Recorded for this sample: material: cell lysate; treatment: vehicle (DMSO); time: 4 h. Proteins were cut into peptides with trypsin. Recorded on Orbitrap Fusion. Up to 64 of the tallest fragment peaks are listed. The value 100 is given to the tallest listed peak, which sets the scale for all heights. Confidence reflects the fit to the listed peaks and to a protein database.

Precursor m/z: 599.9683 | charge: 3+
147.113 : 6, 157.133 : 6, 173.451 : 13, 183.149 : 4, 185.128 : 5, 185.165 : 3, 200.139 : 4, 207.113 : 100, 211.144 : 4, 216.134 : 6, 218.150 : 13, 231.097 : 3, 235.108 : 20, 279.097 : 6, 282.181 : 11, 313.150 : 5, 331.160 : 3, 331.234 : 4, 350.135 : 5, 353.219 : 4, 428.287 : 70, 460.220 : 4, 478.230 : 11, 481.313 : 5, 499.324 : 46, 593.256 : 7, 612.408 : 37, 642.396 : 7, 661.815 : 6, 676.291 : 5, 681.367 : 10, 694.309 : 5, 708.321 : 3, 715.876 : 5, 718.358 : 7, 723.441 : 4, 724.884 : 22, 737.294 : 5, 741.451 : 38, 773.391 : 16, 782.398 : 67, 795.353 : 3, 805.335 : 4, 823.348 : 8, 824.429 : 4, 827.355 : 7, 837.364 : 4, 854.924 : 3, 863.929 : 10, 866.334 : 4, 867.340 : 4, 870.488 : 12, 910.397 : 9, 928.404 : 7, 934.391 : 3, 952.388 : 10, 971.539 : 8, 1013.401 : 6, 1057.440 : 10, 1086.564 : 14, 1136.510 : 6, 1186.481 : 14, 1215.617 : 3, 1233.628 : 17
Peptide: AYDSKFDTEEIAPLAK
Chance of being right: 99%
PTMs: none
Elemental formula: C81H124N18O28
Mass error: -0.1 ppm
Order not shown by the fragments: none
Fragment ions:
147.113  y1
157.133  internal-IA-CO
183.149  internal-PL-CO
185.128  internal-IA
200.139  y2-H2O
207.113  a2
211.144  internal-PL
216.134  internal-SK
218.150  y2
231.097  internal-TE
235.108  b2
279.097  internal-YD
282.181  internal-IAP
313.150  internal-DSK-H2O
331.160  internal-DSK
331.234  y3
350.135  b3
353.219  internal-APLA
428.287  y4
478.230  internal-DSKF
499.324  y5
612.408  y6
681.367  y12²⁺
715.876  y13-H2O²⁺
723.441  y7-H2O
724.884  y13²⁺
741.451  y7
773.391  y14-H2O²⁺
782.398  y14²⁺
827.355  b7
854.924  y15-H2O²⁺
863.929  y15²⁺
870.488  y8
910.397  b8-H2O
928.404  b8
971.539  y9
1057.440  b9
1086.564  y10
1186.481  b10
1215.617  y11-H2O
1233.628  y11